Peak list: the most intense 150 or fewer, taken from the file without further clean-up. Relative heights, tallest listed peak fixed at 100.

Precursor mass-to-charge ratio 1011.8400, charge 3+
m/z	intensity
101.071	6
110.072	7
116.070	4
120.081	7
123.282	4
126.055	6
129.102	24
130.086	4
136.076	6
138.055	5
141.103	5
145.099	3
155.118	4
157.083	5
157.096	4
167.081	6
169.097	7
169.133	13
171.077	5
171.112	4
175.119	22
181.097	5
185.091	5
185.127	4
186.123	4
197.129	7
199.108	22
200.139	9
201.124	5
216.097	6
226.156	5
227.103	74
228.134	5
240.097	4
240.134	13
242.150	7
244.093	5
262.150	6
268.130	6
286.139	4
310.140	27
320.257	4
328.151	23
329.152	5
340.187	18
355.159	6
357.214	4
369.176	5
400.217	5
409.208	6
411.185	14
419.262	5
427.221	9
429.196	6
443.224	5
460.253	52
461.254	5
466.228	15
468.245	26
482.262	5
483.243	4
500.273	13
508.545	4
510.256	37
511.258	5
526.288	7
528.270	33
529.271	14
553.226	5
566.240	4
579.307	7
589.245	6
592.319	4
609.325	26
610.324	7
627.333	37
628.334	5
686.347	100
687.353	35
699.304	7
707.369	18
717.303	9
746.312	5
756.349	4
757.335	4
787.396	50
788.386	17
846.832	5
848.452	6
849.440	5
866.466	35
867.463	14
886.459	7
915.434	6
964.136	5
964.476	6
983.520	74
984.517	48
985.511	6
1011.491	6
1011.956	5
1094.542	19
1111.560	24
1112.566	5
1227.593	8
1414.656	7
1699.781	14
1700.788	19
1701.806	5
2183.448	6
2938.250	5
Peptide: TPETVVPAAPELQPSTSTDQPVTPEPTSR isolated at M+1 (prob. 80%); else TPETVVPAAPELQPSTSTDQ(+0.98)PVTPEPTSR (prob. 5%)
Protein match: Mediator of DNA damage checkpoint protein 1 (MDC1, Q14676) | Protein positions: 1526-1554 | Species: Homo sapiens
Explained peaks (best match):
ion	m/z
y(6)	686.347
y(9)	983.520
internal PE	227.103
y(4)	460.253
y(7)	787.396
y(9) M+1	984.517
b(5)-H2O	510.256
b(6)	627.333
b(9)	866.466
y(6) M+1	687.353
b(5)	528.270
b(3)-H2O	310.140
internal PELQ	468.245
b(6)-H2O	609.325
y(10)	1111.560
b(3)	328.151
b(2)	199.108
y(1)	175.119
y(16) M+1	1700.788
y(10)-NH3	1094.542
internal PEL	340.187
internal PAAPE	466.228
y(16)	1699.781
b(4)-H2O	411.185
b(9) M+1	867.463
b(5) M+1	529.271
internal VP-CO	169.133
internal PAA	240.134
a(5)	500.273
internal PETV	427.221
b(6)-H2O M+1	610.324
internal PA	169.097
internal PETVV	526.288
internal VP	197.129
y(8)	886.459
y(13)	1414.656
internal LQ	242.150
y(2)	262.150
internal PSTSTD	589.245
internal PST-H2O	268.130
imm(Q)	101.071
b(9)-H2O	848.452
internal DQ-CO	216.097
internal PS-H2O	167.081
b(4)	429.196
internal PA-CO	141.103
y(10) M+1	1112.566
b(6) M+1	628.334
b(2)-H2O	181.097
y(4) M+1	461.254
internal PS	185.091
internal TV	201.124
internal DQ	244.093
y(4)-NH3	443.224
b(5)-H2O M+1	511.258
b(3) M+1	329.152
internal AAPE	369.176
internal PS-CO	157.096
a(2)	171.112
internal PST	286.139

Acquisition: Sample organism: Homo sapiens. Conditions of this sample: material: peripheral blood mononuclear cells; treatment: inflammatory stimulation plus dexamethasone; extract: nuclear proteins; method: Q Exactive LC-MS/MS. Digestion of the proteins employed trypsin. Peptide fragmentation: HCD.